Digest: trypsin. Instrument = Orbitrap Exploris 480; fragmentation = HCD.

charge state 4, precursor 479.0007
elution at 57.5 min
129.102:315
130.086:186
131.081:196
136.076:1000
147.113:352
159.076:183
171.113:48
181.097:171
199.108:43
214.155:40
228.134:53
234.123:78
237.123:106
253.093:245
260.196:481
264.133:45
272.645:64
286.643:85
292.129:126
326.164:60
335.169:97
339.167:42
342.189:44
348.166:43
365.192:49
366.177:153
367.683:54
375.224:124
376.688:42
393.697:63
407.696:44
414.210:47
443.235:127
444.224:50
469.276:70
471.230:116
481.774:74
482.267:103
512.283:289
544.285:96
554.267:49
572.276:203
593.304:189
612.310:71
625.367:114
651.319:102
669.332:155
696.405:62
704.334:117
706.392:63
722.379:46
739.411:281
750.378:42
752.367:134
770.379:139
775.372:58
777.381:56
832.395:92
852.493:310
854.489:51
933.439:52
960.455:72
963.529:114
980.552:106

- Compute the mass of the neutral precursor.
  1911.974 Da, from (m/z − 1.00728) × 4.

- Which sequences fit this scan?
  {"TGQREPTYQLNIHDIK": "99%"}

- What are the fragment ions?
  Imm-Y (136.08); y2 (260.20); y1 (147.11); y1-H2O (129.10); y7 (852.49); y4 (512.28); y6 (739.41); HD internal (253.09); b5 (572.28); a2 (131.08); y1-NH3 (130.09); b2 (159.08); PT-H2O internal (181.10); b6 (669.33); IHD internal (366.18); b7 (770.38); b7-H2O (752.37); b4 (443.24); YQ internal (292.13); y3 (375.22); GQRE internal (471.23); y5 (625.37); y8-NH3 (963.53); y8 (980.55); y8-NH3++ (482.27); b6-H2O (651.32); b6++ (335.17); a5 (544.29); b5++ (286.64); y8-H2O++ (481.77); QLNI internal (469.28); b6-H2O++ (326.16); LN internal (228.13); b8 (933.44); b5-H2O (554.27); NIH internal (365.19); PT-CO internal (171.11); QRE internal (414.21); y6-NH3 (722.38); YQ-CO internal (264.13); GQR internal (342.19); PT internal (199.11); b7-H2O++ (376.69)